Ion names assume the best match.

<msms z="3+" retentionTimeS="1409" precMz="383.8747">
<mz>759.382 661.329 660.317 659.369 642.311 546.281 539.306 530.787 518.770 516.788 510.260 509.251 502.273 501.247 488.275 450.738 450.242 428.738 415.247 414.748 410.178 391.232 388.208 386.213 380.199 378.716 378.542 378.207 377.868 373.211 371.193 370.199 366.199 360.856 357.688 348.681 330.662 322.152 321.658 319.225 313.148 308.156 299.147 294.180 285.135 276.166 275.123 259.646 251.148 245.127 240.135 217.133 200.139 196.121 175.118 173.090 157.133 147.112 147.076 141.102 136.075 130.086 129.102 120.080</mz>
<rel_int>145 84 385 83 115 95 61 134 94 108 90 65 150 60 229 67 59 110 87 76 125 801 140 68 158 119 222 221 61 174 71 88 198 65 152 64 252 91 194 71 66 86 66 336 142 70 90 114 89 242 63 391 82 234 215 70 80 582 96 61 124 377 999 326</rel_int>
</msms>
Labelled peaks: y1 147.112, y2 294.180, y3 391.232, y3^2 196.121, y8^2 450.242, y9^2 518.770, b2 251.148, b3 388.208, b5 546.281, b6 660.317, b6^2 330.662, b7 759.382, b7^2 380.199, y1-H2O 129.102, y1-NH3 130.086, y9-NH3^2 510.260, b3-H2O 370.199, b6-H2O 642.311, b6-H2O^2 321.658, b6-NH3^2 322.152, b7-H2O^2 371.193, parent-H2O^3 377.868, parent-NH3^3 378.207, internal PF-CO 217.133, internal PF 245.127, internal HH 275.123, internal HGTN 410.178, imm. F 120.080, parent-NH3^3 isotope 378.542
Putative peptide: LHHGTNVPFK, confident
Modified residues: none
Formula: C53H80N16O13
Calculated monoisotopic mass: 1148.6091 Da
Matched intensity: 67%
Bonds covered: 8 of 9
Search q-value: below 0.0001
Precursor neutral mass: 1148.602 Da
Order not fixed by the main ion series: G4-T5

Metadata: Material from Cricetulus griseus was analysed. Sample details: strain: CHO-K1 (monoclonal antibody producing); material: cells; medium: SFM-II; treatment: temperature shift to 31 °C. The proteins underwent trypsin digestion. Which instrument and fragmentation? Orbitrap Eclipse and HCD.